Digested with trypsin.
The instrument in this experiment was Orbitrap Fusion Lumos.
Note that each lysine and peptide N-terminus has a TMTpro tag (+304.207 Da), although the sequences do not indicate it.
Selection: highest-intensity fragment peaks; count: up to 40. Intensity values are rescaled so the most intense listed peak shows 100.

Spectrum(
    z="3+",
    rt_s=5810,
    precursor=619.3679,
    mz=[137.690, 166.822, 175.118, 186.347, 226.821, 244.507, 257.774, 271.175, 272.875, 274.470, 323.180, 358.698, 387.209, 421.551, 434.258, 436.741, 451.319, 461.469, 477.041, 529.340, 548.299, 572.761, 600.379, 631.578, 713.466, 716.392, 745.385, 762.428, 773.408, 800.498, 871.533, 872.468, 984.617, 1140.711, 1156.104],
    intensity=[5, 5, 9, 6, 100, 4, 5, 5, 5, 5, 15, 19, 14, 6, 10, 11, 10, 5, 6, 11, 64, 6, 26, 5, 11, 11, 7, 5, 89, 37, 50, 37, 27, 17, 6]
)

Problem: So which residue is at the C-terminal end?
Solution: Residue: arginine (R).

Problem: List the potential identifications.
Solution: ENPAGVIASLAQILR (0.99)

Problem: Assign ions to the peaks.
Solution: y(1) (175.118) | y(2)-NH3 (271.175) | b(1) (434.258) | y(4) (529.340) | b(2) (548.299) | y(5) (600.379) | y(6) (713.466) | b(4) (716.392) | b(5) (773.408) | y(7) (800.498) | y(8) (871.533) | b(6) (872.468) | y(9) (984.617) | y(11) (1140.711)

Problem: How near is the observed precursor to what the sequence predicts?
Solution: The deviation from the calculated m/z of 619.3690 is -1.8 ppm.